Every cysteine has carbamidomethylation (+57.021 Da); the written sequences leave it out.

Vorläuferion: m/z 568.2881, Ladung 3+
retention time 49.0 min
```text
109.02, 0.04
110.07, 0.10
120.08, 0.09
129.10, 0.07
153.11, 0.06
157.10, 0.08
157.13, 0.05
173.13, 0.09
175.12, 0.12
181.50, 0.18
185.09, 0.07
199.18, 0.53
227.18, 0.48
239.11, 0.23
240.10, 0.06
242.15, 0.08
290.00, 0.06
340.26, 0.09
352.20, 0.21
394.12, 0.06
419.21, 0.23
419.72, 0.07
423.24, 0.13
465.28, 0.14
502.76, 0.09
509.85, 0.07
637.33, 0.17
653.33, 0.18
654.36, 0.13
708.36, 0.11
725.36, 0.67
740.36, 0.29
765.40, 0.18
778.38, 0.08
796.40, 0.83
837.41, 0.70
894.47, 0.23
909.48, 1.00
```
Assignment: THLLGDQTPSTEFTR
ID confidence: good, 90%
Calculated mass: 1701.8322 Da
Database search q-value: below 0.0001
Protein: Uncharacterized protein (TGME49_292950, A0A125YMU5)
Protein positions: 550-564
Organism: Toxoplasma gondii
Fragment ions:
```text
109.02, 0.04 (?)
110.07, 0.10 (Imm-H)
120.08, 0.09 (Imm-F)
129.10, 0.07 (?)
153.11, 0.06 (?)
157.10, 0.08 (?)
157.13, 0.05 (?)
173.13, 0.09 (?)
175.12, 0.12 (y1)
181.50, 0.18 (?)
185.09, 0.07 (?)
199.18, 0.53 (?)
227.18, 0.48 (?)
239.11, 0.23 (b2)
240.10, 0.06 (?)
242.15, 0.08 (?)
290.00, 0.06 (?)
340.26, 0.09 (?)
352.20, 0.21 (b3)
394.12, 0.06 (?)
419.21, 0.23 (y7++)
419.72, 0.07 (?)
423.24, 0.13 (y3)
465.28, 0.14 (b4)
502.76, 0.09 (?)
509.85, 0.07 (?)
637.33, 0.17 (b6)
653.33, 0.18 (y5)
654.36, 0.13 (?)
708.36, 0.11 (?)
725.36, 0.67 (?)
740.36, 0.29 (y6)
765.40, 0.18 (?)
778.38, 0.08 (?)
796.40, 0.83 (?)
837.41, 0.70 (y7)
894.47, 0.23 (?)
909.48, 1.00 (?)
```

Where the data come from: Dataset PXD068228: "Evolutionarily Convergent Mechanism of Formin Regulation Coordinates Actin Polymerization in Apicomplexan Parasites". The sample was sourced from Toxoplasma gondii ME49. Conditions of this sample: strain: ME49; extract: in-gel tryptic digest. Cleavage enzyme: trypsin. The experiment used Orbitrap Eclipse as its mass spectrometer.